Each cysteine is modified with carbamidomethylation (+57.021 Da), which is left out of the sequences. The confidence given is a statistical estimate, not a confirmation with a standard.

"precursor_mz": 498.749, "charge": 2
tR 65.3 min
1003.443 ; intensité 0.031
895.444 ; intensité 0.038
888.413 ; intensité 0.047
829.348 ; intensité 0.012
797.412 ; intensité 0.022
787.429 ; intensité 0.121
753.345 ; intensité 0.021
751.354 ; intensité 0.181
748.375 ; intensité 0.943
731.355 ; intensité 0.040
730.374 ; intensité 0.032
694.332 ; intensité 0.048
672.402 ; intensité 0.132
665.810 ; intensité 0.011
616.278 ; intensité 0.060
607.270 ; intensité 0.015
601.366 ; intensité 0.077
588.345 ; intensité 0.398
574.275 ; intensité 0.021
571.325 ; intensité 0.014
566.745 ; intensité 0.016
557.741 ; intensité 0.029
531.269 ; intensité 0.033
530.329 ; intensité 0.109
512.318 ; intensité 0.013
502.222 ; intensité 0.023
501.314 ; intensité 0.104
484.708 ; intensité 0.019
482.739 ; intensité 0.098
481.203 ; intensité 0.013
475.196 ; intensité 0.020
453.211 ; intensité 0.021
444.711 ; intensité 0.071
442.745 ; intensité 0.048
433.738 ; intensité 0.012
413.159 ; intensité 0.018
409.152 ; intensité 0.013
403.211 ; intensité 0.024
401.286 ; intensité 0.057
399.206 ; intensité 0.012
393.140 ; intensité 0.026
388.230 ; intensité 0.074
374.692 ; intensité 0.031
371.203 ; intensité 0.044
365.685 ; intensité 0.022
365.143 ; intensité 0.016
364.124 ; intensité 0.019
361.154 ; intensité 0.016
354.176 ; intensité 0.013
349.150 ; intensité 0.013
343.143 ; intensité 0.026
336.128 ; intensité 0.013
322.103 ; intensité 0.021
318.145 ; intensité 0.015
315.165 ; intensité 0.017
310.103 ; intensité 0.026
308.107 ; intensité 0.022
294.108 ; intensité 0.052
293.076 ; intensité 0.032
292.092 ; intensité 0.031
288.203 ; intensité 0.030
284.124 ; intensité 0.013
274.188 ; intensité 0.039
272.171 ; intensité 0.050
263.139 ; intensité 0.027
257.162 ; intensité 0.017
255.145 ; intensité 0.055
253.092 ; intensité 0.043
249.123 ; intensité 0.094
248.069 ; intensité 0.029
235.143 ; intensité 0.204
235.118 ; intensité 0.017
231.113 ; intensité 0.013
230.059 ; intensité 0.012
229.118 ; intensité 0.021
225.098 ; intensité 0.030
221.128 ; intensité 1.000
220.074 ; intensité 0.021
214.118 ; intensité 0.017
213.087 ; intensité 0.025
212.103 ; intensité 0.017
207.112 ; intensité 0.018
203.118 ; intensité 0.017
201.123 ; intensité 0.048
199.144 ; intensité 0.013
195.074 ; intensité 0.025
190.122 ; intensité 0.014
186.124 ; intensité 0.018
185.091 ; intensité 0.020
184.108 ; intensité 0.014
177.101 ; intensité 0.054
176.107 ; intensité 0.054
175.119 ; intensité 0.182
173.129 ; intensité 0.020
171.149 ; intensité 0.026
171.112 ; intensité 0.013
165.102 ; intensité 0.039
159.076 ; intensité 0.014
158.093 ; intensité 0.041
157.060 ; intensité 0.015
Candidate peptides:
1. TFCSLNVR (prob. 99%)
Molecular formula: C42H69N13O13S
Matched intensity: 56%
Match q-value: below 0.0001
Protein: Glutamate synthase [NADPH] large chain (gltB, Q5LLZ6)
Protein positions: 668-675
Taxon: Ruegeria pomeroyi
Neutral mass: 995.483 Da
Order not shown by the fragments: none
Labelled peaks: 158.093 (y1-NH3), 173.129 (internal-SL-CO), 175.119 (y1), 186.124 (internal-NV-CO), 201.123 (internal-SL), 214.118 (internal-NV), 220.074 (internal-CS-CO), 221.128 (a2), 230.059 (internal-CS-H2O), 231.113 (b2-H2O), 248.069 (internal-CS), 249.123 (b2), 257.162 (y2-NH3), 274.188 (y2), 308.107 (internal-FC), 315.165 (internal-SLN), 343.143 (internal-CSL-H2O), 361.154 (internal-CSL), 365.685 (y6-H2O 2+), 371.203 (y3-NH3), 374.692 (y6 2+), 388.230 (y3), 409.152 (b3), 475.196 (internal-CSLN), 501.314 (y4), 588.345 (y5), 731.355 (y6-NH3), 748.375 (y6), 895.444 (y7)
Looks chimeric with: YVVEDHGYQMPR/3 at m/z 498.57, with 263.139 (b2), 272.171 (y2), 403.211 (y3), 531.269 (y4), 694.332 (y5), 751.354 (y6), 888.413 (y7), 1003.443 (y8)

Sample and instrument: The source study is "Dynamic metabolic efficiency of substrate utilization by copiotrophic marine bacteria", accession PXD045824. Species listed for the study: Alteromonas macleodii and Ruegeria pomeroyi DSS-3. Protease: trypsin. Acquisition was done on Orbitrap Fusion.